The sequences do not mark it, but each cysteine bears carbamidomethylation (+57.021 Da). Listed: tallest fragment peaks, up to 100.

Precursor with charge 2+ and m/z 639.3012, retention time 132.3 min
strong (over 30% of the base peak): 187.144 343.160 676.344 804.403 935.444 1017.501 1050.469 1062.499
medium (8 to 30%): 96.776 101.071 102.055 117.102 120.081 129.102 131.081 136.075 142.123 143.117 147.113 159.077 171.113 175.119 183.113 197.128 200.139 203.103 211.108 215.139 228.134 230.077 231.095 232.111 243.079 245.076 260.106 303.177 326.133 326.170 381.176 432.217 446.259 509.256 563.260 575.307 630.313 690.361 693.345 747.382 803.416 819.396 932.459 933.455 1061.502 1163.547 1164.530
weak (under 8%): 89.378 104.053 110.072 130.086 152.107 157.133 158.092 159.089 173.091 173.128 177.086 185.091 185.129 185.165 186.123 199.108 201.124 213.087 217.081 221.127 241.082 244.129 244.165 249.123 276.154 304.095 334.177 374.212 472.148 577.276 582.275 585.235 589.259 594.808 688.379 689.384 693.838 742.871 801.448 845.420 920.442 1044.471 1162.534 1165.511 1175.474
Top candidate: LNDMGALMEQR (99%)
Modifications: none
Chemical formula: C51H88N16O18S2
Precursor error: -2.0 ppm
Intensity explained: 36%
Residues the ladder does not order: L1-N2
Fragment annotation: 804.403 (y7); 343.160 (b3); 1050.469 (y9); 676.344 (y5); 935.444 (y8); 228.134 (b2); 563.260 (y4); 260.106 (MGA internal); 747.382 (y6); 175.119 (y1); 303.177 (y2); 211.108 (b2-NH3); 432.217 (y3); 101.071 (imm. Q); 326.133 (b3-NH3); 102.055 (imm. E); 200.139 (a2); 104.053 (imm. M); 585.235 (b6-NH3); 304.095 (DMG internal); 158.092 (y1-NH3)
Looks chimeric with: ITEEDIEGLEK/2 at m/z 638.32, with 147.113 (y1); 215.139 (b2); 276.154 (y2); 446.259 (y4); 803.416 (y7); 932.459 (y8); 1061.502 (y9)

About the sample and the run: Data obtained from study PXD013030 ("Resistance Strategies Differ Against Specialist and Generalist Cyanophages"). Experimental condition: organism: Synechococcus; treatment: cyanophage infection. Enzymatic digestion was performed using trypsin. Instrument: Q Exactive (fragmentation by HCD).